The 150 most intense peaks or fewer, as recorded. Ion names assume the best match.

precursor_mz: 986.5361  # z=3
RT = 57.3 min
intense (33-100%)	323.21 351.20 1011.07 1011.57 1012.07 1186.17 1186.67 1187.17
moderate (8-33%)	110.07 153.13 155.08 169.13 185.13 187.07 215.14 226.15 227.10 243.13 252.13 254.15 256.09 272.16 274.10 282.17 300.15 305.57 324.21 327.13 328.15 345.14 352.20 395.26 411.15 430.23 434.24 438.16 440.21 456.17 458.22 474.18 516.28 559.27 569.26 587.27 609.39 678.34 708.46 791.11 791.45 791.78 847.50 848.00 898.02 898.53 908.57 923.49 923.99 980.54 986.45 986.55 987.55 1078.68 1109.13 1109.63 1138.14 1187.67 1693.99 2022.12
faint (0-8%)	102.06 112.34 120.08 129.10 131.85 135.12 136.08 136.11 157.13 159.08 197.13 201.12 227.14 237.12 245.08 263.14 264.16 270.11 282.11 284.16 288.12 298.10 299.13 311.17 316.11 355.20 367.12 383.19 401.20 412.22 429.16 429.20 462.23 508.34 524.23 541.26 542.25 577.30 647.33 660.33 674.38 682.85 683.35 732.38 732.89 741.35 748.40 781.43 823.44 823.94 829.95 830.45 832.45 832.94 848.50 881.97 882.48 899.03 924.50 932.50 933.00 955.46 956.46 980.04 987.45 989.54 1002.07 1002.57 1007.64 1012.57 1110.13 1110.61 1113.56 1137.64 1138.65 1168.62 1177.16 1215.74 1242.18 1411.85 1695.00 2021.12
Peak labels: 153.13: y1, 282.17: y2, 395.26: y3, 508.34: y4, 609.39: y5, 708.46: y6, 908.57: y8, 1007.64: y9, 1078.68: y10, 1215.74: y11, 1411.85: y13, 1693.99: y17, 847.50: y17^2, 898.02: y18^2, 2021.12: y20, 1011.07: y20^2, 1109.13: y22^2, 1137.64: y23^2, 1186.17: y24^2, 187.07: b2, 274.10: b3, 345.14: b4, 458.22: b5, 587.27: b6, 135.12: y1-H2O, 136.11: y1-NH3, 264.16: y2-H2O, 1002.07: y20-H2O^2, 1177.16: y24-H2O^2, 1242.18: y25-NH3^2, 256.09: b3-H2O, 327.13: b4-H2O, 440.21: b5-H2O, 569.26: b6-H2O, 159.08: a2, 430.23: a5, 559.27: a6, 155.08: int(PG), 157.13: int(AL-CO), 169.13: int(PV-CO), 185.13: int(AL), 197.13: int(PV), 201.12: int(VT), 215.14: int(TL), 227.10: int(EP), 243.13: int(LE), 252.13: int(PGP), 254.15: int(GPV), 270.11: int(ESA-H2O), 272.16: int(SAL), 288.12: int(ESA), 311.17: int(GGPV), 328.15: int(PET), 351.20: int(PGPV), 401.20: int(ESAL), 577.30: int(PGPVPE), 102.06: Imm-E, 110.07: Imm-H, 352.20: int(PGPV) iso1, 848.00: y17^2 iso1, 848.50: y17^2 iso2, 898.53: y18^2 iso1, 899.03: y18^2 iso2, 1002.57: y20-H2O^2 iso1, 1011.57: y20^2 iso1, 1012.07: y20^2 iso2, 1012.57: y20^2 iso3, 1109.63: y22^2 iso1, 1110.13: y22^2 iso2, 1138.14: y23^2 iso1, 1138.65: y23^2 iso2, 1186.67: y24^2 iso1, 1187.17: y24^2 iso2, 1187.67: y24^2 iso3, 1695.00: y17 iso1, 2022.12: y20 iso1
Peptide call: GESALEPGPVPETPAGGPVHAVTVVTLLEK[+6.0201]
Certainty: almost certain, 99%
PTMs: a heavy SILAC label on K30 | Chemical formula: C126[13C]6H215N33O43 | Theoretical neutral mass: 2956.5853 Da | Error: +0.4 ppm | Share of listed intensity explained: 65% | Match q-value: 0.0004 | Source protein: Caveolae-associated protein 3 (Cavin3, Q91VJ2) | Taxon: Mus musculus | Residues whose order the peaks leave open: G1-E2, P9-V10, P11-E12, P14-G17, P18-V19, T23-V24

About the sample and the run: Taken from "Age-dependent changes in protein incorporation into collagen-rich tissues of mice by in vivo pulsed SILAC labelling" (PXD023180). Taxonomy: Mus musculus. Male mice were fed a heavy-lysine SILAC diet for 3-week pulses at different ages (weaning to 7 weeks, with or without a 3-week light chase; 12–15 weeks; 42–45 weeks). The study measured new protein incorporation into cartilage, bone, skin and plasma to follow proteome turnover during skeletal growth and ageing. Sample details: treatment: pulsed SILAC heavy lysine diet. Digested with trypsin. The experiment used HCD for fragmentation.